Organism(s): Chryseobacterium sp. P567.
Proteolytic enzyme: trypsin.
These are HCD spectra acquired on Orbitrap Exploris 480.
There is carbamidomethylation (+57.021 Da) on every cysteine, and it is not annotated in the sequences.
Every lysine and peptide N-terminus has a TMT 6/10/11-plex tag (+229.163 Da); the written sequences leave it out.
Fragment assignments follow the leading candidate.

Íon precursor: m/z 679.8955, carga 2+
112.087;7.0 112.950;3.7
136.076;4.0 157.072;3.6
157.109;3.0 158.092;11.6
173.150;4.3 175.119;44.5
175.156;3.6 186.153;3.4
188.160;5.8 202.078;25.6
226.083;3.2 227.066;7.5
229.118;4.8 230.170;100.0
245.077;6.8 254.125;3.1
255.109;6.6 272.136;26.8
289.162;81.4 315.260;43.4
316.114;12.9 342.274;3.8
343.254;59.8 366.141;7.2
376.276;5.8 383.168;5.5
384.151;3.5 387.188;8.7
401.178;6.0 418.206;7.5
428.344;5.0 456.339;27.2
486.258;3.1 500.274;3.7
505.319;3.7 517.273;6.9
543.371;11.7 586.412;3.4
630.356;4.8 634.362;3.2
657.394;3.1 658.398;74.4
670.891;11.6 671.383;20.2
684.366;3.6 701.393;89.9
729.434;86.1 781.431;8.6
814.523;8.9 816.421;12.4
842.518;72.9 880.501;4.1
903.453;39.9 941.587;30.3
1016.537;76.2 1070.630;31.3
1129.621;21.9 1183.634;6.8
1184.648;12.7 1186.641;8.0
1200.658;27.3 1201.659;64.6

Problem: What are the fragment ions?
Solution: 112.087: imm R-NH3; 157.109: y1-H2O; 158.092: y1-NH3; 175.119: y1; 229.118: internal VE; 230.170: intact tag; 272.136: y2-NH3; 289.162: y2; 315.260: a1; 343.254: b1; 387.188: internal LSDA; 401.178: y3-NH3; 418.206: y3; 428.344: a2; 456.339: b2; 517.273: y4; 543.371: b3; 630.356: y5; 658.398: b4; 670.891: precursor-H2O++; 671.383: precursor-NH3++; 684.366: y6-NH3; 701.393: y6; 729.434: b5; 814.523: a6; 816.421: y7; 842.518: b6; 903.453: y8; 941.587: b7; 1016.537: y9; 1070.630: b8

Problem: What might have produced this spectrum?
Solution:
1. ILSDAIVENR	firm

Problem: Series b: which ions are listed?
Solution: b1, b2, b3, b4, b5, b6, b7 and b8.

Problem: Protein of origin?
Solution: ATP-dependent Clp protease ATP-binding subunit (EU348_11715, A0A411DN71, Chryseobacterium indologenes), residues 550 to 559 (other genes whose proteins hold it: 5).

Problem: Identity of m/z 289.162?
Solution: The ion y2 gives the peak at m/z 289.162; it corresponds to the last 2 residues (NR), charge 1+.